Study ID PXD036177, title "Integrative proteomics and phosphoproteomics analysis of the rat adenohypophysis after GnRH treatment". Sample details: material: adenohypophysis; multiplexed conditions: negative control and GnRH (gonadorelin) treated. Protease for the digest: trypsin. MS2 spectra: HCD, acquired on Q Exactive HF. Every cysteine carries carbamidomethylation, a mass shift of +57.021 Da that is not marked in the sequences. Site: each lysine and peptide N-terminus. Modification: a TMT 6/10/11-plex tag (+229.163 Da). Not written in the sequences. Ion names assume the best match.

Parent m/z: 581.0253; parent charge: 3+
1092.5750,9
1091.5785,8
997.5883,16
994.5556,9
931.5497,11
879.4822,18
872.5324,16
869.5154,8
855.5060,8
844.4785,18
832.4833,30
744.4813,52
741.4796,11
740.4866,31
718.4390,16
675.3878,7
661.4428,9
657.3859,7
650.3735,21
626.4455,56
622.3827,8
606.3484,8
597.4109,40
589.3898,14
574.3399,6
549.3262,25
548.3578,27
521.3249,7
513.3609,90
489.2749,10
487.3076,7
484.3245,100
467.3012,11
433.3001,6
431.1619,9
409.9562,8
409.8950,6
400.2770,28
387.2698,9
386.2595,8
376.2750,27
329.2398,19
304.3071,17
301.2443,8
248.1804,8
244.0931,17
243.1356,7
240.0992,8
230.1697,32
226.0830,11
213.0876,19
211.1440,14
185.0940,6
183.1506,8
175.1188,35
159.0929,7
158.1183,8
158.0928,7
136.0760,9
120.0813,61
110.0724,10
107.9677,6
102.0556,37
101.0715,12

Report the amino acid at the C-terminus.
Arginine, R.

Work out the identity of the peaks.
imm Q at 101.0715, imm E at 102.0556, imm F at 120.0813, y1-NH3+ at 158.0928, y1+ at 175.1188, LP-CO internal at 183.1506, LP internal at 211.1440, NE-H2O internal at 226.0830, whole tag at 230.1697, NE internal at 244.0931, a1+ at 301.2443, b1+ at 329.2398, y3+ at 387.2698, b2+ at 400.2770, y4-NH3+ at 467.3012, y4+ at 484.3245, b3+ at 513.3609, y5+ at 597.4109, y10-NH3++ at 606.3484, b4+ at 626.4455, b5+ at 740.4866, y6+ at 744.4813, y7-NH3+ at 855.5060, b6+ at 869.5154, y7+ at 872.5324, b7+ at 997.5883

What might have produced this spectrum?
- VALLNEQFLPLVR, probability 99%

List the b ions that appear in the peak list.
b1, b2, b3, b4, b5, b6 and b7.

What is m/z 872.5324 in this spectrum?
It is y7+ at m/z 872.5324: the last 7 residues (QFLPLVR), charge 1+.